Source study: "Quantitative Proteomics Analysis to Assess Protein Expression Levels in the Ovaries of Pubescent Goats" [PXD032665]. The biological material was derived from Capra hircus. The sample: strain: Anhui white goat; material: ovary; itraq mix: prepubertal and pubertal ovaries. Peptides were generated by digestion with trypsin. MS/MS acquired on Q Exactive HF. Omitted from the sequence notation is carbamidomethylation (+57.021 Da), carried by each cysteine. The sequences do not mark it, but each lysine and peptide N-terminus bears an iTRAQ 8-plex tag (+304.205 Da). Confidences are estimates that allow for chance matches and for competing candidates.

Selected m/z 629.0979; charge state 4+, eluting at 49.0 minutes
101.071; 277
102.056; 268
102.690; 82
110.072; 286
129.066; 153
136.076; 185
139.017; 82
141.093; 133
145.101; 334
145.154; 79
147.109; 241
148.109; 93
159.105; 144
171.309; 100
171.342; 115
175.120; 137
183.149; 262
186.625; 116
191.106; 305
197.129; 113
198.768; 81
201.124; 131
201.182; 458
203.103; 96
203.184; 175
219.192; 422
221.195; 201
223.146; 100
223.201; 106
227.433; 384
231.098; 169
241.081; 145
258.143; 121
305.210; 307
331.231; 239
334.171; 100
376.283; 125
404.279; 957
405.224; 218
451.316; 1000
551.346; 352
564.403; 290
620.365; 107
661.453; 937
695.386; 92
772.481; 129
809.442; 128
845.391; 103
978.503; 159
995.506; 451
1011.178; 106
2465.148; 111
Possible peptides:
1. VFSNGADLSGITEEQPLK - good, 90%
Mass error: -0.4 ppm
Bonds covered: 7 of 17
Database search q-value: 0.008
Measured neutral mass: 2512.362 Da
Order not shown by the fragments: S3-G5, A6-D7, L8-Q15
Peak identities: 451.316 is y1 | 564.403 is y2 | 661.453 is y3 | 331.231 is y3 2+ | 404.279 is b1 | 551.346 is b2 | 809.442 is b5 | 995.506 is b7 | 772.481 is y4-NH3 | 620.365 is b3-H2O | 376.283 is a1 | 258.143 is internal LSG | 101.071 is Imm-Q | 102.056 is Imm-E | 305.210 is cleaved tag